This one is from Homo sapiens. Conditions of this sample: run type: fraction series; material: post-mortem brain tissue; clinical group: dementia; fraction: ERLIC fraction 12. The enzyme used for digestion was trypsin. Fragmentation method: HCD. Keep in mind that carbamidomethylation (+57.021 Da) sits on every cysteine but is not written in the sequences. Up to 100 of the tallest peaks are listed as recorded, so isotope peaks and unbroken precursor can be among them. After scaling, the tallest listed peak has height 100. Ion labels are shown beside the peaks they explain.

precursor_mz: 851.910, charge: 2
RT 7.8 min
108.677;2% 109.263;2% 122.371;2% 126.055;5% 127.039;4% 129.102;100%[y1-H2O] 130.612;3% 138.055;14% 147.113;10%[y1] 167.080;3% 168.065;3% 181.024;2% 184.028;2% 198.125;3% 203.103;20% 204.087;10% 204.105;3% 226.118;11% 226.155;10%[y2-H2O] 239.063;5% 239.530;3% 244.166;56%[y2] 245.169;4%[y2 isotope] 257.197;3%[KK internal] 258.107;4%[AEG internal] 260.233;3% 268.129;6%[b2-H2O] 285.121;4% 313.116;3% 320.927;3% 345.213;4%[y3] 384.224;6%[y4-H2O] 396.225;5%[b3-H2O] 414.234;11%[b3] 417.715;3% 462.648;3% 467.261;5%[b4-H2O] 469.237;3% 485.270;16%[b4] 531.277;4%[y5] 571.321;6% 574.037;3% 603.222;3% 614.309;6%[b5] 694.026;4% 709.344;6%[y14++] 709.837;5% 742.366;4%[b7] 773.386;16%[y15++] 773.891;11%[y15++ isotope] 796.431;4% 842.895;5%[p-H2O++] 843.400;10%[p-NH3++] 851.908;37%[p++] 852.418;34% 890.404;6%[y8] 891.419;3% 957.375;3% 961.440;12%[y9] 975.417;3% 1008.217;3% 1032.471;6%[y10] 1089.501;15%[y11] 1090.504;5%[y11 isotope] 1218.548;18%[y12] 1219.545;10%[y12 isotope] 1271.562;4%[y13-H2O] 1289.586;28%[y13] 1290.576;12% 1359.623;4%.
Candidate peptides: {"[Acetyl]-DKKAEGAATEEEGTPK": "99%"}
Calculated mass: 1701.8057 Da
Source protein: Brain acid soluble protein 1 (BASP1, P80723)
Taxon: Homo sapiens
Residues the ladder does not order: T9-E11, E12-G13